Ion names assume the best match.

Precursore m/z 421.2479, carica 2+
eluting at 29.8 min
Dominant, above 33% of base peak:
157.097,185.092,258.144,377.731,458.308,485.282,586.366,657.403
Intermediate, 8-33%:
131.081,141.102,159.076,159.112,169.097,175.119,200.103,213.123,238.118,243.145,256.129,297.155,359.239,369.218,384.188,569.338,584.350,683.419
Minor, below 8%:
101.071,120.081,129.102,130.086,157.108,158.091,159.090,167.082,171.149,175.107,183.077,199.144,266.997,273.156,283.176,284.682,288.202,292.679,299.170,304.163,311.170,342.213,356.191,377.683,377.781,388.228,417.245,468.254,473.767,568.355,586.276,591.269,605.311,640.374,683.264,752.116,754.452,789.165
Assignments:
175.119	y1 +R
288.202	y2 +L
359.239	y3 +A
458.308	y4 +V
586.366	y5 +Q
657.403	y6 +A
754.452	y7 +P
377.731	y7++
185.092	b2 +SP
256.129	b3 +A
384.188	b4 +Q
157.108	y1-H2O
158.091	y1-NH3
342.213	y3-NH3
569.338	y5-NH3
640.374	y6-NH3
369.218	y7-NH3++
167.082	b2-H2O
238.118	b3-H2O
157.097	a2
356.191	a4
141.102	int PA-CO
169.097	int PA
200.103	int AQ
297.155	int PAQ
299.170	int AQV
101.071	imm. Q
Hits:
* SPAQVALR	0.99
Modified residues: none | Formula: C36H64N12O11 | Monoisotopic mass: 840.4818 Da | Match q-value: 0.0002 | Protein match: NADP-dependent oxidoreductase domain-containing protein (AXG93_369s1180, A0A176VSL3) | Position in protein: 244-251 | Taxon: Marchantia polymorpha | Neutral mass: 840.481 Da | Residues whose order the peaks leave open: none

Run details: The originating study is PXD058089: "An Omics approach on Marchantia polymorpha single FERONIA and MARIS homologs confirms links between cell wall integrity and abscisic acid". Sample from Marchantia polymorpha. Sample conditions: run type: fraction series; material: thallus with rhizoids; pooled conditions: Tak-1, Tak-2, Mpfer-1, Mpmri-1; extract: strong cation exchange fractionation; fraction: SCX fraction 7. Proteolytic enzyme: trypsin. Fragment spectra were generated by HCD and measured on Q Exactive Plus.